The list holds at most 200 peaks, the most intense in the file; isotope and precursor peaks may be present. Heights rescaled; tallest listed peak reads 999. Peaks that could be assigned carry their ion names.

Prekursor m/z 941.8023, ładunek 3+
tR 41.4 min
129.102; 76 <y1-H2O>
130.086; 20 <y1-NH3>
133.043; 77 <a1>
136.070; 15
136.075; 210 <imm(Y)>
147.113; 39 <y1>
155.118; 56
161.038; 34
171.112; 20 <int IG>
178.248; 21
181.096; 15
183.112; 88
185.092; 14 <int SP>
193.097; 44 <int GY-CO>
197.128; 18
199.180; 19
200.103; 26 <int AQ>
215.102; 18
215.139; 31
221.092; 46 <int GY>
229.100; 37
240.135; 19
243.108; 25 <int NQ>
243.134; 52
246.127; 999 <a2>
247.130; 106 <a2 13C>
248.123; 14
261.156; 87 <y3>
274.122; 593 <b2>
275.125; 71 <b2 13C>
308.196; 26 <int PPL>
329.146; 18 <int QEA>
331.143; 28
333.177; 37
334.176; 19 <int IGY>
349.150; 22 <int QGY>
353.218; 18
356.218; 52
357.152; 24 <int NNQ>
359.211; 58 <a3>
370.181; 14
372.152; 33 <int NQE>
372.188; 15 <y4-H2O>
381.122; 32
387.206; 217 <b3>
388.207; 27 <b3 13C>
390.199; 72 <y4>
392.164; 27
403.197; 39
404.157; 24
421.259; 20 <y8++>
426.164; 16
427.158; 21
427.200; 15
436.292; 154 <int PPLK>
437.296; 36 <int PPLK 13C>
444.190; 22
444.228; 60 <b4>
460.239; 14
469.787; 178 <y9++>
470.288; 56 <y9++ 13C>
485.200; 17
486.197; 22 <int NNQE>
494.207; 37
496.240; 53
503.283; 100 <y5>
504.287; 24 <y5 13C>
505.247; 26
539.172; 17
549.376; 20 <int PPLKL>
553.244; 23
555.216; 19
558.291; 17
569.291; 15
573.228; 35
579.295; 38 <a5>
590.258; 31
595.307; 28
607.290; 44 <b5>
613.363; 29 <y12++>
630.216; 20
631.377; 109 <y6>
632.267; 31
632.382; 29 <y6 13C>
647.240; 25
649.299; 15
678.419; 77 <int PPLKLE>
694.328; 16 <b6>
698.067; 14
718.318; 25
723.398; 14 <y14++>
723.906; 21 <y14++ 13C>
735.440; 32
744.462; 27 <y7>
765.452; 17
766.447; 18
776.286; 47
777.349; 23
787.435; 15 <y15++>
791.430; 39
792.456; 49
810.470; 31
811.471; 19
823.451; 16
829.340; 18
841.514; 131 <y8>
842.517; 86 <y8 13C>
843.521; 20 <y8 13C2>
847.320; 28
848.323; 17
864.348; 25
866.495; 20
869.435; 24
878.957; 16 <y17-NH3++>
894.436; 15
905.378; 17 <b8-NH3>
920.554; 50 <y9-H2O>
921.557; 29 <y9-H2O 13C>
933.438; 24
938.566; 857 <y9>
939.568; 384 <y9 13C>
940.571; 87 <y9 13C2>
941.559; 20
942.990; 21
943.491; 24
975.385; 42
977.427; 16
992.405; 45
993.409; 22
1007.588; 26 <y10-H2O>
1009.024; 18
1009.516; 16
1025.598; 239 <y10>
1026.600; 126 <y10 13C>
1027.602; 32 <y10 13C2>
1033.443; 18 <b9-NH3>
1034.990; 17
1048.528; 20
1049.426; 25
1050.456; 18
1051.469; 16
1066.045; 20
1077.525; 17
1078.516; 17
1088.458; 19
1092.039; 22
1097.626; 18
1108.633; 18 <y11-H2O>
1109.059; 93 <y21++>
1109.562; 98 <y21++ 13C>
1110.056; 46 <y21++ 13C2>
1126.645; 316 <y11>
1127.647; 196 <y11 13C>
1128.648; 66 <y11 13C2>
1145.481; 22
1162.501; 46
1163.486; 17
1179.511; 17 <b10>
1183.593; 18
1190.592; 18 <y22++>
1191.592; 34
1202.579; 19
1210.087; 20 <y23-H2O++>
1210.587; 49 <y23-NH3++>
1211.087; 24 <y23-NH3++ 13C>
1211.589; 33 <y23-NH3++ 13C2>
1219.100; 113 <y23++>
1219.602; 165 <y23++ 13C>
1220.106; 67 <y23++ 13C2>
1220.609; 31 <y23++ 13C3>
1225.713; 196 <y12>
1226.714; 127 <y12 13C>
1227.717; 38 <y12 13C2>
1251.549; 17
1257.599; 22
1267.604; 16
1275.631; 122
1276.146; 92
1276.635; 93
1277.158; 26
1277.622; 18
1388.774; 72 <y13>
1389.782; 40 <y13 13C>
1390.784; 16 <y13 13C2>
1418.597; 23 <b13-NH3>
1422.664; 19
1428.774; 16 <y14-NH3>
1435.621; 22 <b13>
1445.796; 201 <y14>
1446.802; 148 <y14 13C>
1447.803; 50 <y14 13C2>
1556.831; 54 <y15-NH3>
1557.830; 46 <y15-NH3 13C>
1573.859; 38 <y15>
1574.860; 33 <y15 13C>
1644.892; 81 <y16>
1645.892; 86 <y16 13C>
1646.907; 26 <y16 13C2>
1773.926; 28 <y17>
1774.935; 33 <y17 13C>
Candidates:
1) C(cam)LIGYSNNQEAQGYVTSPPLKLEGGK: 99%
Intensity explained: 77%
Cleavages seen: 21 of 25
Residues the ladder does not order: C1-L2, N7-Q9
Likely co-fragmented peptide: ELLLM(ox)SGVDKAEVM(ox)PTDGNPVVYGEK, 3+, precursor 941.80. Ions: b2 243.134, y3 333.177, b3 356.218, y4 496.240, y5 595.307, y7 791.430, y10 1077.525, y13 1422.664

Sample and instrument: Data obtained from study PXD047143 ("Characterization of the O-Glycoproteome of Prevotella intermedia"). The origin of the sample is Prevotella intermedia ATCC 25611 = DSM 20706. Recorded for this sample: strain: ATCC 25611. Proteolysis: trypsin. Source instrument: Orbitrap Fusion Lumos.